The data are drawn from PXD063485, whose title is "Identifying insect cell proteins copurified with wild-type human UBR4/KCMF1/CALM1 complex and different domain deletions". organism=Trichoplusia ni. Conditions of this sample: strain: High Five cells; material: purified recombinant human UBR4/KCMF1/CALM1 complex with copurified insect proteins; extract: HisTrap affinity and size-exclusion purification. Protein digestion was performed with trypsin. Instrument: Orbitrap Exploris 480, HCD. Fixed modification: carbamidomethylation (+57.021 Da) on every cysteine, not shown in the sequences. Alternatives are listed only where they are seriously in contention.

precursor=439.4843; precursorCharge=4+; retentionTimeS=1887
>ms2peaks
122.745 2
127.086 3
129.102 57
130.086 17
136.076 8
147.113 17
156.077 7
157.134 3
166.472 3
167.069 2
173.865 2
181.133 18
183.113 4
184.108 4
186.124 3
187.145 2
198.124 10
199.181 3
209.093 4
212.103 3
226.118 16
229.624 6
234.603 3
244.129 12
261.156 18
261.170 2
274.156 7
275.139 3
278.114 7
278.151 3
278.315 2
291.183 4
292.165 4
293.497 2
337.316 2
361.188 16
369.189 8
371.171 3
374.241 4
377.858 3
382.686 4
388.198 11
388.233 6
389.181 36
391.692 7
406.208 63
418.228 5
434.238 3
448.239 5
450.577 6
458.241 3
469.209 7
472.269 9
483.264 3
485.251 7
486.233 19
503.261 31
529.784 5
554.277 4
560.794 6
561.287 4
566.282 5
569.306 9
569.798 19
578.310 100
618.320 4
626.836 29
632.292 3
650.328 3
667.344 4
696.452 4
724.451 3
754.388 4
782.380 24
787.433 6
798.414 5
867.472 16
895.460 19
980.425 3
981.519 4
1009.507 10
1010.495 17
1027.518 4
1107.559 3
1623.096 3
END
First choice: KYNPPPDRPTTNLNK
Certainty: secure
Modifications: none
Calculated mass: 1753.9111 Da
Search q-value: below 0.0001
Observed mass: 1753.908 Da
Residues whose order the peaks leave open: K1-Y2, P9-N12
Annotation: 129.102 [y1-18] | 130.086 [y1-17] | 136.076 [Y immonium] | 147.113 [y1] | 184.108 [int. NP-28] | 212.103 [int. NP] | 244.129 [y2-17] | 261.156 [y2] | 274.156 [b2-18] | 275.139 [b2-17] | 278.114 [int. YN] | 292.165 [b2] | 369.189 [int. PDR] | 374.241 [y3] | 388.198 [b3-18] | 389.181 [b3-17] | 406.208 [b3] | 418.228 [y11^3] | 450.577 [y12^3] | 472.269 [y8^2] | 485.251 [b4-18] | 486.233 [b4-17] | 503.261 [b4] | 529.784 [y9^2] | 569.306 [y10-18^2] | 569.798 [y10-17^2] | 578.310 [y10^2] | 618.320 [y11-17^2] | 626.836 [y11^2] | 787.433 [y7]